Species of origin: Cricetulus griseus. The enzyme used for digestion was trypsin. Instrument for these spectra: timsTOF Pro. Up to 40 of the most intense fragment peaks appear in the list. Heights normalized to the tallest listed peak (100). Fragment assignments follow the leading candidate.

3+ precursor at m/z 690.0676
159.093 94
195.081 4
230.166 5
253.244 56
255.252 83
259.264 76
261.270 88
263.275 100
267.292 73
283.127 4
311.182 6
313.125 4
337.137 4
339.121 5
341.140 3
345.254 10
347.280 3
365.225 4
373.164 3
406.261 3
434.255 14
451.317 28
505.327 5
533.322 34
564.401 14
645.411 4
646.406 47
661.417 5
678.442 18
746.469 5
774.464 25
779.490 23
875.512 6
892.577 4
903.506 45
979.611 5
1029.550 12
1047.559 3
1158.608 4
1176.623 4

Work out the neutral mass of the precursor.
The calculation (m/z − 1.00728) × 3 returns 2067.181 Da.

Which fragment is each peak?
| m/z | ion |
|---|---|
| 451.32 | y1 |
| 564.40 | y2 |
| 678.44 | y3 |
| 779.49 | y4 |
| 892.58 | y5 |
| 979.61 | y6 |
| 434.26 | b1 |
| 533.32 | b2 |
| 646.41 | b3 |
| 774.46 | b4 |
| 903.51 | b5 |
| 1176.62 | b7 |
| 661.42 | y3-NH3 |
| 1158.61 | b7-H2O |
| 406.26 | a1 |
| 505.33 | a2 |
| 746.47 | a4 |
| 875.51 | a5 |
| 159.09 | immonium W |

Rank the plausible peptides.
{"[TMTpro]-EVIQEWSLTNIK[TMTpro]": 0.99}

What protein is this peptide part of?
Talin 1 (Tln1, A0A8C2QN44), residues 346 to 357 (shared; other genes: 1).

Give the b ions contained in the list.
b1, b2, b3, b4, b5 and b7.

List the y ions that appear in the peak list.
y1, y2, y3, y4, y5 and y6.

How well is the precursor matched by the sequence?
We calculate m/z 690.0693, so the error is -2.5 ppm.